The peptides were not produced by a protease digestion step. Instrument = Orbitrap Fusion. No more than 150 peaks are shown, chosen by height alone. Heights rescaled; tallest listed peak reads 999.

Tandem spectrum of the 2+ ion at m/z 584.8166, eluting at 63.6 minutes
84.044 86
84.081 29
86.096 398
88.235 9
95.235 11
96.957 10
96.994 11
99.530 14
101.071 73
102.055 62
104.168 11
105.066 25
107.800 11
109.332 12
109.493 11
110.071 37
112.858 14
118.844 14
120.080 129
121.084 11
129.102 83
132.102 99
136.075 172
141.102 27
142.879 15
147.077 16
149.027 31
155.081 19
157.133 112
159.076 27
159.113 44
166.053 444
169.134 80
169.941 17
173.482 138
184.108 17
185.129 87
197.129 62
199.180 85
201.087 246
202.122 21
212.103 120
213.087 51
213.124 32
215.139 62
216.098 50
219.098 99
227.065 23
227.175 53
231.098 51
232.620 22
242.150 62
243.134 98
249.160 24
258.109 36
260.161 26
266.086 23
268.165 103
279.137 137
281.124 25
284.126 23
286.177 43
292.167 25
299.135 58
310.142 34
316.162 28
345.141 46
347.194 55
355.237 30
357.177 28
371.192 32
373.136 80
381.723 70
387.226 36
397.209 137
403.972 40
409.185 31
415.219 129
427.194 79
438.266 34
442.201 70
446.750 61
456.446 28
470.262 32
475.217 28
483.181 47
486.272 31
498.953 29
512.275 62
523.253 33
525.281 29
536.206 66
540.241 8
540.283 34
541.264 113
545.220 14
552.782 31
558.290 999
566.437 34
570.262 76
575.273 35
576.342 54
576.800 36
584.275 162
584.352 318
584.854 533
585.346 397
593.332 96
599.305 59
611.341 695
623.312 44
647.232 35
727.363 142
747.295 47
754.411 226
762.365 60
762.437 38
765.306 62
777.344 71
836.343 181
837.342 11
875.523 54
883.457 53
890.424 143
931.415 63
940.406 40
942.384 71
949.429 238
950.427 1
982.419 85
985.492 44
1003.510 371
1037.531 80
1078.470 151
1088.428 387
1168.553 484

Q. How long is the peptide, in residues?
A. It has 11 residues.

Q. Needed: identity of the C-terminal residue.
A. L/I (leucine or isoleucine).

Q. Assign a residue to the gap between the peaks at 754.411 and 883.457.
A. The residue mass of glutamate (E) is 129.043, which matches the gap of 129.046.

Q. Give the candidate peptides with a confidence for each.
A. ALTEPVPNSQL (confidence 0.99)

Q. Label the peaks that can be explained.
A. 558.290 (y5), 611.341 (b6), 86.096 (immonium L/I), 754.411 (y7), 397.209 (b4-H2O), 415.219 (b4), 541.264 (y5-NH3), 157.133 (a2), 268.165 (b3-H2O), 132.102 (y1), 243.134 (y2-NH3), 593.332 (b6-H2O), 185.129 (b2), 84.044 (immonium E-H2O), 1037.531 (b10), 427.194 (int PNSQ), 101.071 (immonium Q), 512.275 (b5), 102.055 (immonium E), 242.150 (y2-H2O), 299.135 (int PNS), 347.194 (y3), 883.457 (y8), 286.177 (b3), 387.226 (a4), 540.283 (y5-H2O), 260.161 (y2), 281.124 (int PNS-H2O)
Likely interfering peptide: ILQDEQYLM(+15.99) (2+), giving 166.053 (y1), 227.175 (b2), 279.137 (y2), 355.237 (b3), 442.201 (y3), 470.262 (b4), 570.262 (y4), 599.305 (b5), 727.363 (b6), 890.424 (b7), 942.384 (y7), 1003.510 (b8)